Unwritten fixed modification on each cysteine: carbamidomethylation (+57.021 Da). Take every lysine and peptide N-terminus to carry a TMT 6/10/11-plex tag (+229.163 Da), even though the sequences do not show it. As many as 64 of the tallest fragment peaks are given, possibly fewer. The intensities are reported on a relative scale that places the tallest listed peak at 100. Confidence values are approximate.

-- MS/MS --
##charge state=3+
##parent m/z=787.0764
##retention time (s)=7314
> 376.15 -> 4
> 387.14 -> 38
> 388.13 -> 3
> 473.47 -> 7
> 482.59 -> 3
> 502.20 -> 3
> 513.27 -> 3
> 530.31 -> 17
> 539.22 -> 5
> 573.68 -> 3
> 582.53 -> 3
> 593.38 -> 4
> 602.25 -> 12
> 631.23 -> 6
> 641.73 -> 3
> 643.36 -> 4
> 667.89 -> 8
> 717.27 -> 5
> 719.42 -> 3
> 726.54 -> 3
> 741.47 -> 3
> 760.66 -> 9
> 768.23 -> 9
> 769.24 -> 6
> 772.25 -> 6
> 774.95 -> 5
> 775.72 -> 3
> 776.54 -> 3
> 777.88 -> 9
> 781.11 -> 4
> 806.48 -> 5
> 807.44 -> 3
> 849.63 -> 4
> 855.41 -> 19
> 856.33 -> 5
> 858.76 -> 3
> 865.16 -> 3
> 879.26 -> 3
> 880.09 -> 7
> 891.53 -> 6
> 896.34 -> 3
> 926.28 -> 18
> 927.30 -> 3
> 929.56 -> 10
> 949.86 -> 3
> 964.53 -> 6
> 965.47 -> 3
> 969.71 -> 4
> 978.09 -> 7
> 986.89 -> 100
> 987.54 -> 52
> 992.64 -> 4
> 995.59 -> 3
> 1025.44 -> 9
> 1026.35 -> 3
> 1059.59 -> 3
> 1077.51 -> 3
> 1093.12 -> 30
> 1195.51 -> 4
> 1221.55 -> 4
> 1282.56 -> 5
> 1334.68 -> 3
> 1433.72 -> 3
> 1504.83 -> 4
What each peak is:
986.89,b17++
387.14,y3
1093.12,b19++
855.41,y7
926.28,y8
530.31,b8-H2O++
602.25,b10-H2O++
929.56,b16++
1025.44,y9
777.88,y15++
768.23,y6
667.89,b11++
964.53,b7
631.23,y5
806.48,b5
856.33,y7 isotope
1282.56,y12
1195.51,y11
1221.55,b10
643.36,b4
1504.83,b13
927.30,y8 isotope
807.44,b5 isotope
865.16,b15++
1334.68,b11
502.20,y4
965.47,b7 isotope
641.73,y12++
1433.72,b12
1077.51,b8
1026.35,y9 isotope
1059.59,b8-H2O
388.13,y3 isotope
Candidate: LAQTYGTLSGLVASHEDPN[Deamidated]R (confidence 98%)
Theoretical neutral mass: 2358.2018 Da
Share of listed intensity explained: 67%
Bonds covered: 14 of 19
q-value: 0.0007
Protein: EMILIN-3 (EMILIN3, Q9NT22)
Protein positions: 193-212
Residues the ladder does not order: L1-T4, G6-T7, P18-N19

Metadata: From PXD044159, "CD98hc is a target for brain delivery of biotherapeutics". Taxon: Homo sapiens. Enzyme used for proteolysis: trypsin. The instrument in this experiment was Orbitrap Fusion; ions were fragmented by CID. Fragment tolerance: 0.5 m/z.